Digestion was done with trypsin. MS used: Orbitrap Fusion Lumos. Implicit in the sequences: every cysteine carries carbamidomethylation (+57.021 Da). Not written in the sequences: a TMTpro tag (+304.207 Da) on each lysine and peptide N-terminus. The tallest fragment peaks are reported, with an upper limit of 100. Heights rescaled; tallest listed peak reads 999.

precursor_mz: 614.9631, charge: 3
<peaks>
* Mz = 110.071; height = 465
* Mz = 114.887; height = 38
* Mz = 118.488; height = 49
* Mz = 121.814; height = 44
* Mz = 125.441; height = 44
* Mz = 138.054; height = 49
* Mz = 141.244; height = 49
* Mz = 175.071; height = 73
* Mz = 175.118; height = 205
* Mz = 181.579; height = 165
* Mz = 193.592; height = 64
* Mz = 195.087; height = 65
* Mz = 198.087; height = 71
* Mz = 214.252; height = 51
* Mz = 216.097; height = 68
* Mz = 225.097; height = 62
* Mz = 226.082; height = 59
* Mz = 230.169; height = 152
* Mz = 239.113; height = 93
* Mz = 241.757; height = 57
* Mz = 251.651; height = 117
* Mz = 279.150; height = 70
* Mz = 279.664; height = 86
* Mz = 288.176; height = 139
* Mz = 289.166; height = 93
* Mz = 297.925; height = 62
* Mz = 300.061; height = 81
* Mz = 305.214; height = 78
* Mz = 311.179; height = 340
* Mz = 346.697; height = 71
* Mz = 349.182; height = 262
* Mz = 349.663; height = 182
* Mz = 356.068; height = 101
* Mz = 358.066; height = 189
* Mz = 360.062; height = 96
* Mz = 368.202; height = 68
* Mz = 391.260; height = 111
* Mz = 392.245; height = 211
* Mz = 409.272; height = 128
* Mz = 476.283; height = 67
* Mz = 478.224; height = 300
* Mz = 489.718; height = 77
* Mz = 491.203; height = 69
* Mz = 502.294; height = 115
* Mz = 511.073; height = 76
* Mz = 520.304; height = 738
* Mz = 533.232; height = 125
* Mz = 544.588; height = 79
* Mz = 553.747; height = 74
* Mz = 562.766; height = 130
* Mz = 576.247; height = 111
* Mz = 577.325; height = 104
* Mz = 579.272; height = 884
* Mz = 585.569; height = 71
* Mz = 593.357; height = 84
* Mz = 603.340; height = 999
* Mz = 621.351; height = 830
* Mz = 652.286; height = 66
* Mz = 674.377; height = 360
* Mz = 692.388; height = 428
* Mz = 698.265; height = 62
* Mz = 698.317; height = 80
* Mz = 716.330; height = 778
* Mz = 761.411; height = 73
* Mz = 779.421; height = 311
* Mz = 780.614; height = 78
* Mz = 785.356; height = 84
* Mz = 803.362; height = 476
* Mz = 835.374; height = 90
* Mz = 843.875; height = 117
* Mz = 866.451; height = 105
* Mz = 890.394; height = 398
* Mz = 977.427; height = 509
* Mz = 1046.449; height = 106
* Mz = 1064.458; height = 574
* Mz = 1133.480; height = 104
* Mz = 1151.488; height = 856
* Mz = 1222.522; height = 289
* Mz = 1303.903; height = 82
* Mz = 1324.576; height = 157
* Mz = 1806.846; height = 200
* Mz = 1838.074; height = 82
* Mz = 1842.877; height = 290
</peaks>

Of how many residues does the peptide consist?
The peptide is 15 residues long.

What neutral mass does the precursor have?
A neutral mass of 1841.867 Da follows from (m/z − 1.00728) × 3.

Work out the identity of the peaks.
175.12 is y1+, 349.18 is y3+, 478.22 is y4+, 579.27 is y5+, 716.33 is y6+, 803.36 is y7+, 890.39 is y8+, 977.43 is y9+, 1064.46 is y10+, 1151.49 is y11+, 576.25 is y11++, 1222.52 is y12+, 392.25 is b1+, 520.30 is b2+, 621.35 is b3+, 692.39 is b4+, 779.42 is b5+, 866.45 is b6+, 698.32 is y6-H2O+, 349.66 is y6-H2O++, 785.36 is y7-H2O+, 1046.45 is y10-H2O+, 1133.48 is y11-H2O+, 502.29 is b2-H2O+, 603.34 is b3-H2O+, 674.38 is b4-H2O+, 761.41 is b5-H2O+, 593.36 is a3+, 1842.88 is prec+, 175.07 is SS internal, 225.10 is SH internal, 239.11 is HT internal, 110.07 is imm(H), 305.21 is tag ion

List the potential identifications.
SQTASSSSSHTESSR
ID confidence: very high

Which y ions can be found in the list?
y1, y3, y4, y5, y6, y7, y8, y9, y10, y11 and y12.

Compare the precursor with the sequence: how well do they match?
m/z (calc) = 614.9631; error = -0.1 ppm.

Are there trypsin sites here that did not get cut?
None were missed.